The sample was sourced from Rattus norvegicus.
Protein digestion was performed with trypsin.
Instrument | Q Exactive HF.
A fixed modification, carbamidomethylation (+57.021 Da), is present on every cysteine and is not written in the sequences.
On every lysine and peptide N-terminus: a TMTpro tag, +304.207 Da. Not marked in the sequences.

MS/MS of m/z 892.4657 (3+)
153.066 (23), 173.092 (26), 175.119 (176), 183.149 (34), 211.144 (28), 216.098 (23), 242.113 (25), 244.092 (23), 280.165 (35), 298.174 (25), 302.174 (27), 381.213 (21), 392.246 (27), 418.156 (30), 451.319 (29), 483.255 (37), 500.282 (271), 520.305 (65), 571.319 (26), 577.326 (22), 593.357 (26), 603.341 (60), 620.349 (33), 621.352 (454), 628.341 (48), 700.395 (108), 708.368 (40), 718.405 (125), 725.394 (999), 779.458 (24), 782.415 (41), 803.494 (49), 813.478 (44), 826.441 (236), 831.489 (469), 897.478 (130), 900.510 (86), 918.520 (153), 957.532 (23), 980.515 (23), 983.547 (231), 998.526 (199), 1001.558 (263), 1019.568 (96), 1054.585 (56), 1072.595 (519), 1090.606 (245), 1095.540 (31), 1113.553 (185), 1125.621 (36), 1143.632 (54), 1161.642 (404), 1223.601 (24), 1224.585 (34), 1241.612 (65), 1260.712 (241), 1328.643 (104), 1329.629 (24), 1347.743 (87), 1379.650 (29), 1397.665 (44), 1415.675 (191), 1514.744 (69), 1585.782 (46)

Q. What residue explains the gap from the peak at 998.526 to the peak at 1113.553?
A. The gap comes to 115.027. The residue that fits is aspartate (D), residue mass 115.027.

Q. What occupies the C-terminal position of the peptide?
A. R = arginine.

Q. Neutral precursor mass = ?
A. By the relation M = (m/z − 1.00728) × 3, M is 2674.375 Da.

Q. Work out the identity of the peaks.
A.
175.119: y1
500.282: y4
571.319: y5
628.341: y6
725.394: y7
826.441: y8
897.478: y9
998.526: y10
1113.553: y11
1241.612: y12
1328.643: y13
1415.675: y14
1514.744: y15
1585.782: y16
392.246: b1
520.305: b2
621.352: b3
718.405: b4
831.489: b5
918.520: b6
1019.568: b7
1090.606: b8
1161.642: b9
1260.712: b10
1347.743: b11
483.255: y4-NH3
708.368: y7-NH3
980.515: y10-H2O
1095.540: y11-H2O
1223.601: y12-H2O
1224.585: y12-NH3
1397.665: y14-H2O
603.341: b3-H2O
700.395: b4-H2O
813.478: b5-H2O
900.510: b6-H2O
1001.558: b7-H2O
1072.595: b8-H2O
1143.632: b9-H2O
593.357: a3
803.494: a5
173.092: internal TA
183.149: internal PL-CO
211.144: internal PL
216.098: internal SQ
244.092: internal QD
280.165: internal PLS-H2O
298.174: internal PLS
418.156: internal SSQD

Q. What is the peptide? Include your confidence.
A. SQTPLSTAAVSSQDTATPGAPLDR
Confidence: 99%

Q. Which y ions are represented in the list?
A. y1, y4, y5, y6, y7, y8, y9, y10, y11, y12, y13, y14, y15 and y16.

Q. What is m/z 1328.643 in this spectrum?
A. Peak m/z 1328.643 -> y13: the last 13 residues (SQDTATPGAPLDR), charge 1+.